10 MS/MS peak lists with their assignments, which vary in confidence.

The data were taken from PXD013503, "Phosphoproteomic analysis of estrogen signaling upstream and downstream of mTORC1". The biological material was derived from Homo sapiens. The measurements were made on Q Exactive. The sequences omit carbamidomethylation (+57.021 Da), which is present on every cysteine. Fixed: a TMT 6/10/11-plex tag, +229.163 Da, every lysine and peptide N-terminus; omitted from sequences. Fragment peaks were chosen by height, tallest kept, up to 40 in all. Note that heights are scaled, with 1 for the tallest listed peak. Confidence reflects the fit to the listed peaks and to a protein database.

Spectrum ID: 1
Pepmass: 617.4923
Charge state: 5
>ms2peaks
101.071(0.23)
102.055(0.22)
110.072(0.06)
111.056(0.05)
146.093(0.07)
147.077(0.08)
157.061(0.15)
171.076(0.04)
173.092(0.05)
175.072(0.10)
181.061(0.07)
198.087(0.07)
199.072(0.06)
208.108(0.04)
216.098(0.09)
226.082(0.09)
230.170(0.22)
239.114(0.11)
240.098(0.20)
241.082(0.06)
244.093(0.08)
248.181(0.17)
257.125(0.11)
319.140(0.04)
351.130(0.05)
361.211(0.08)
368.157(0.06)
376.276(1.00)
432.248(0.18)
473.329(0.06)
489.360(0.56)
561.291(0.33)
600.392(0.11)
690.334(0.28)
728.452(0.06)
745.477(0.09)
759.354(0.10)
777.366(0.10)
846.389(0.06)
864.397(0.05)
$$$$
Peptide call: unassigned

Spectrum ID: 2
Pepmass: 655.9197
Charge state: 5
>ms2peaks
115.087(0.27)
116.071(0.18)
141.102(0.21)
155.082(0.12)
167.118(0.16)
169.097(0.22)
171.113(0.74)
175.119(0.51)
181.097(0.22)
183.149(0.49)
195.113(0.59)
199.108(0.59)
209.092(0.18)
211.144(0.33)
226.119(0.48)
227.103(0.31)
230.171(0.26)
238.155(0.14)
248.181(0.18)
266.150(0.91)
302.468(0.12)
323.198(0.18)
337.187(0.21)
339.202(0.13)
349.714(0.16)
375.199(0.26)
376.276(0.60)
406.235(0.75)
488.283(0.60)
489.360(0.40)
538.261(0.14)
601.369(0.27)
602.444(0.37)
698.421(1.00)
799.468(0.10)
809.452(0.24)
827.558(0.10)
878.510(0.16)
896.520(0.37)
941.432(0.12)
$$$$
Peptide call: no peptide assigned

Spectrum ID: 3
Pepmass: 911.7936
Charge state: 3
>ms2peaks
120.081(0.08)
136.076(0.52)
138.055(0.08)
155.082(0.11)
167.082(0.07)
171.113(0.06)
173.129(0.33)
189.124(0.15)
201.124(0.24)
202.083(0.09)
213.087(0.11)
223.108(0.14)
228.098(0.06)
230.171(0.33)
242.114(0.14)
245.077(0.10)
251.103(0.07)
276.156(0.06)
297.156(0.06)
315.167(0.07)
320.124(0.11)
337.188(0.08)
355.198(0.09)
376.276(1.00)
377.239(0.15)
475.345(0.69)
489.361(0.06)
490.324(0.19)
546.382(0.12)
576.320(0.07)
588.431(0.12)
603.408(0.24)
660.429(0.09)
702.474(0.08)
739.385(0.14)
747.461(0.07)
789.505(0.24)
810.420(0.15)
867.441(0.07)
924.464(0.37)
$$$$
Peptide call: FIIGSVS(ph)EDNSEDEISNLVK (fair) or FIIGSVSEDNS(ph)EDEISNLVK (speculative) or FIIGS(ph)VSEDNSEDEISNLVK (speculative)
From protein: Acetyl-CoA carboxylase 1 (ACACA, Q13085)
Protein's organism: Homo sapiens
Interpreted peaks for the first candidate: 376.276 is y1, 475.345 is y2, 588.431 is y3, 702.474 is y4, 789.505 is y5, 377.239 is b1, 490.324 is b2, 603.408 is b3, 660.429 is b4, 747.461 is b5, 171.113 is int. IG, 173.129 is int. IS-CO, 201.124 is int. IS, 202.083 is int. NS, 245.077 is int. ED, 297.156 is int. ISN-H2O, 315.167 is int. ISN, 120.081 is immonium F, 230.171 is intact tag

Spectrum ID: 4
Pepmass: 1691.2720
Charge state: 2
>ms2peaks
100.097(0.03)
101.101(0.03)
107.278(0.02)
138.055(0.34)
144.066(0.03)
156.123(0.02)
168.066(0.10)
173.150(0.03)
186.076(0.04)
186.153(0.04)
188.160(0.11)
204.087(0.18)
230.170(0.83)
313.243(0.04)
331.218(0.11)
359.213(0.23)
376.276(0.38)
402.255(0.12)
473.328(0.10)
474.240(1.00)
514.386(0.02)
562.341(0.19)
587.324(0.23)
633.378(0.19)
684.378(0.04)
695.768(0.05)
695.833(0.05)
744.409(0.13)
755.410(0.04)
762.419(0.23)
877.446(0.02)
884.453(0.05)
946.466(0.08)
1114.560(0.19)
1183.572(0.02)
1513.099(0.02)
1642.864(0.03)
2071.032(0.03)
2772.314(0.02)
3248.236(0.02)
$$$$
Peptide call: unidentified

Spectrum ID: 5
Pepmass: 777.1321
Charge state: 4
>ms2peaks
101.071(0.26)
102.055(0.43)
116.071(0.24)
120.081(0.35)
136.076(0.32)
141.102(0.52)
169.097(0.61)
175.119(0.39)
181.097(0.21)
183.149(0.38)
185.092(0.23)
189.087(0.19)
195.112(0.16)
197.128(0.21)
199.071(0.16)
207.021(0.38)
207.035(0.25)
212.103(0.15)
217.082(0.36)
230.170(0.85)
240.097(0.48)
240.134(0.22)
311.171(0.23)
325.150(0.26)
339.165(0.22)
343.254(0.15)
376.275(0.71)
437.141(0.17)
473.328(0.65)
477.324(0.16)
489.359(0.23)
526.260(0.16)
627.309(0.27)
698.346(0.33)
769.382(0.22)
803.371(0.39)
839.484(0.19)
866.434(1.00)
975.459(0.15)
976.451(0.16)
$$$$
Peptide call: none found

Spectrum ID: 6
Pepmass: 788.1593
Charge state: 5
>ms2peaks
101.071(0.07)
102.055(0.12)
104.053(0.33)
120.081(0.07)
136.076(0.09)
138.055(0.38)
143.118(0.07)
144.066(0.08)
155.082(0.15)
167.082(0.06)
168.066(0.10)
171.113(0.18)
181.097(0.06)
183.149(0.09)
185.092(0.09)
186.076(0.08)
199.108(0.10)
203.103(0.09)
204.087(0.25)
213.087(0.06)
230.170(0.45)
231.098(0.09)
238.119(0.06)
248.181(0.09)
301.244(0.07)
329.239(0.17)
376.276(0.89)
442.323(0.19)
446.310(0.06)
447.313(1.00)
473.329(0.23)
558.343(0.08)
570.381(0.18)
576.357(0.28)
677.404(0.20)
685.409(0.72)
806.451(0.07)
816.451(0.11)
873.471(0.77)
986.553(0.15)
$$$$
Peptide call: unidentified

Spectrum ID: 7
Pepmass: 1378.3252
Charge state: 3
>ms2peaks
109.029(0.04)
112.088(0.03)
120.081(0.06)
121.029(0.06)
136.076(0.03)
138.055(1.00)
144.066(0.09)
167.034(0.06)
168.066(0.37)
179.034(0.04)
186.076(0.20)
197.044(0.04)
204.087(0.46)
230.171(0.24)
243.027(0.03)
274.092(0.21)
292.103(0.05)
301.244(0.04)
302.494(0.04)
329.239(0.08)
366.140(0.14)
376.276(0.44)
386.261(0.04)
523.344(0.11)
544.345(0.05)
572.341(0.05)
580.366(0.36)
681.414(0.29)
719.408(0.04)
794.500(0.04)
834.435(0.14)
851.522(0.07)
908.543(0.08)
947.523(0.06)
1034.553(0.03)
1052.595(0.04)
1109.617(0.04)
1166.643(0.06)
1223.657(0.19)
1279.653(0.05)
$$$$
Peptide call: no peptide assigned

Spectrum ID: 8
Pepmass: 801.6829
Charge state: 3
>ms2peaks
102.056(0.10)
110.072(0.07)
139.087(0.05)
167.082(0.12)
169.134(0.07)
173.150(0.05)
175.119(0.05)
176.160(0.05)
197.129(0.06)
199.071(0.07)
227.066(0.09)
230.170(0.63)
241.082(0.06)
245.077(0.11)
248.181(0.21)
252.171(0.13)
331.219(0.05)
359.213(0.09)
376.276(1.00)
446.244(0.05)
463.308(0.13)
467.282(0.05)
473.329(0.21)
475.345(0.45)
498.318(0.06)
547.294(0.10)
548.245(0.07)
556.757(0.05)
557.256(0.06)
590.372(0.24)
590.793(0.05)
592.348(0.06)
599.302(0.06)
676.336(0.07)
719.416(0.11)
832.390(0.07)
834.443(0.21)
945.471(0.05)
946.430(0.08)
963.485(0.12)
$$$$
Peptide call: no confident match

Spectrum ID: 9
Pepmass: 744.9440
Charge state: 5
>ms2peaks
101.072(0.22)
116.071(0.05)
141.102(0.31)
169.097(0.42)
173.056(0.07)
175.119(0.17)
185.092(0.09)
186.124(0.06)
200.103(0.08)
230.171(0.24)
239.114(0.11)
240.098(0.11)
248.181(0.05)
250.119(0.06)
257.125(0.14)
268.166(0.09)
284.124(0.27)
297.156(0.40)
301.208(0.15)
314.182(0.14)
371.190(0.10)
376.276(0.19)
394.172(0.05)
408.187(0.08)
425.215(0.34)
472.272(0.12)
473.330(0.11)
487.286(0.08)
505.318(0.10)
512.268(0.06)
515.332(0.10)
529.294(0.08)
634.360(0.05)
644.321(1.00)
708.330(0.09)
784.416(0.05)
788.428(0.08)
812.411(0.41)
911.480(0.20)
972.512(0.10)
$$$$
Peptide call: no confident match

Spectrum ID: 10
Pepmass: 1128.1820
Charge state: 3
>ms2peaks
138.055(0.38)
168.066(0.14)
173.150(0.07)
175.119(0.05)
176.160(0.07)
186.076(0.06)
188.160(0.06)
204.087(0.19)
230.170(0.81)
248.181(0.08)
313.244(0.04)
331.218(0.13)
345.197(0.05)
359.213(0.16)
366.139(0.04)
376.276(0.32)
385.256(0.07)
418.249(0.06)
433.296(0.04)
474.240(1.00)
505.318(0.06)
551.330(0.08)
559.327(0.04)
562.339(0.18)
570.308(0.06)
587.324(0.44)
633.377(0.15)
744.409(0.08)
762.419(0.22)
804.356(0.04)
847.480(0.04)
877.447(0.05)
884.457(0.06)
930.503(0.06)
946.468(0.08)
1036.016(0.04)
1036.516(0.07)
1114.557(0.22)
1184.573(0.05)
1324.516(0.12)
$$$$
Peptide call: unidentified